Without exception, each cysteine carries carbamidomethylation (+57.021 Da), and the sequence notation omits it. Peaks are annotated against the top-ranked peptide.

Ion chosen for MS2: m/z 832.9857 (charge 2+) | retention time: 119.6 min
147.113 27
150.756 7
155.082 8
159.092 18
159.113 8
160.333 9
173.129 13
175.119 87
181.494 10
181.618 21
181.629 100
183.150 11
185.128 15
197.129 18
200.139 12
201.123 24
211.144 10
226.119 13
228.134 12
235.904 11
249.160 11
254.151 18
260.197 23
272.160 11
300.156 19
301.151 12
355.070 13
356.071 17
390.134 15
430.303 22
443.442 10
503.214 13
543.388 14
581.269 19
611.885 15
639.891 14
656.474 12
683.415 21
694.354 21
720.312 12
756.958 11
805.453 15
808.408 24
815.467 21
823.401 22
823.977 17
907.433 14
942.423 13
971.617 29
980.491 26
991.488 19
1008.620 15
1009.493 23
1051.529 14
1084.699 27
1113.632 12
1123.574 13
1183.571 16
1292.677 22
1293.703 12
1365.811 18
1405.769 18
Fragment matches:
m/z 147.113: y1 +K
m/z 260.197: y2 +L
m/z 430.303: y4 +GL
m/z 543.388: y5 +L
m/z 656.474: y6 +I
m/z 971.617: y9 +ESV
m/z 1084.699: y10 +L
m/z 639.891: y12^2 +GH
m/z 1365.811: y13 +S
m/z 683.415: y13^2
m/z 300.156: b3 +[Formyl]-SAL
m/z 581.269: b6 +SGH
m/z 694.354: b7 +L
m/z 823.401: b8 +E
m/z 1009.493: b10 +SV
m/z 1292.677: b13 +ILG
m/z 1405.769: b14 +L
m/z 991.488: b10-H2O
m/z 272.160: a3
m/z 823.977: parent-H2O^2
Candidates, best first:
- [Formyl]-SALSGHLESVILGLLK, 45%
- S[Formyl]ALSGHLESVILGLLK, 40%
The doubt is over which residue is modified.

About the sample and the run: The sample was taken from Cricetulus griseus. The sample: strain: CHO-K1GS (non-antibody producing); material: cell pellet; medium: CD FortiCHO with 4 mM L-glutamine; treatment: cycloheximide before harvest; dose: 100 µg/ml for 5 min; time: 96 h (exponential phase). Protease for the digest: trypsin. Instrument: Orbitrap Eclipse, HCD.